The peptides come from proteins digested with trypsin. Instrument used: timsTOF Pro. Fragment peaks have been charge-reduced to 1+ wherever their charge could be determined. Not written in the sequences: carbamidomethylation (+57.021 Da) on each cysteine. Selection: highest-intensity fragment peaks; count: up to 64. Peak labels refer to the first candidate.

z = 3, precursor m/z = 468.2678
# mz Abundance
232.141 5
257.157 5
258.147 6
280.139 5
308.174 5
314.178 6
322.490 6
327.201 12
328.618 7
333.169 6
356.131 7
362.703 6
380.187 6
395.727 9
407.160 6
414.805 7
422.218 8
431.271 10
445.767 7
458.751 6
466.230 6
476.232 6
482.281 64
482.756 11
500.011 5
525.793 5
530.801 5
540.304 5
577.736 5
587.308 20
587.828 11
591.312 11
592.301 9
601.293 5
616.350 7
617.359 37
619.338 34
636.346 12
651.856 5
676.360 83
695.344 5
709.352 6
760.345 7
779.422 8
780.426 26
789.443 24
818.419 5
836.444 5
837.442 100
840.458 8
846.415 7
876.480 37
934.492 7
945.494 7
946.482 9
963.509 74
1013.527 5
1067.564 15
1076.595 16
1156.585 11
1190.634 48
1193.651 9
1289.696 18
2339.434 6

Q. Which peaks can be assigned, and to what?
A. 232.141 [y2 +GR] | 482.281 [y4 +HL] | 619.338 [y5 +H] | 676.360 [y6 +G] | 789.443 [y7 +L] | 876.480 [y8 +S] | 963.509 [y9 +S] | 1076.595 [y10 +L] | 1190.634 [y11 +N] | 1289.696 [y12 +V] | 327.201 [b3 +IVN] | 945.494 [y9-H2O] | 946.482 [y9-NH3] | 587.308 [y11-NH3 2+] | 636.346 [y12-H2O 2+]

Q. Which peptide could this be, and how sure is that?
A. IVNLSSLGHHLGR (high, 99%)

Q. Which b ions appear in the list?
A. b3.